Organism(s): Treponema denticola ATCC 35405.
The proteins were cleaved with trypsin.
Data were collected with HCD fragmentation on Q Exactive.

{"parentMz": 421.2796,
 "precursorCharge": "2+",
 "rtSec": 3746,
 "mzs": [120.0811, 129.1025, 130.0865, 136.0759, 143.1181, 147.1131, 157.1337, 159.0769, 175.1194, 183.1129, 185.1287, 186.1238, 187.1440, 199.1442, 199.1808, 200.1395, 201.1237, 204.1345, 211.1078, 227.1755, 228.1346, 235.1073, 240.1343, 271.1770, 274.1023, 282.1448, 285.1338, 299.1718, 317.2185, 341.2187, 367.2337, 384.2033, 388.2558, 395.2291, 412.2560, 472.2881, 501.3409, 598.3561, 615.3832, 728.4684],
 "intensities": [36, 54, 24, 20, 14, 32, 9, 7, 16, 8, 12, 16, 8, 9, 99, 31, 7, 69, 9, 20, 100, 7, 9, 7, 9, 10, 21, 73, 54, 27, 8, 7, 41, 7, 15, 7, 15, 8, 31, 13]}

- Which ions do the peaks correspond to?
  {"147.1131": "y1", "204.1345": "y2", "317.2185": "y3", "388.2558": "y4", "501.3409": "y5", "615.3832": "y6", "728.4684": "y7", "227.1755": "b2", "341.2187": "b3", "129.1025": "y1-H2O", "130.0865": "y1-NH3", "186.1238": "y2-H2O", "598.3561": "y6-NH3", "199.1808": "a2", "157.1337": "internal LA-CO", "185.1287": "internal LA", "200.1395": "internal LN-CO", "228.1346": "internal LN", "299.1718": "internal NLA", "412.2560": "internal LNLA"}

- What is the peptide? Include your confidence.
  LLNLALGK
Chance of being right: 0.99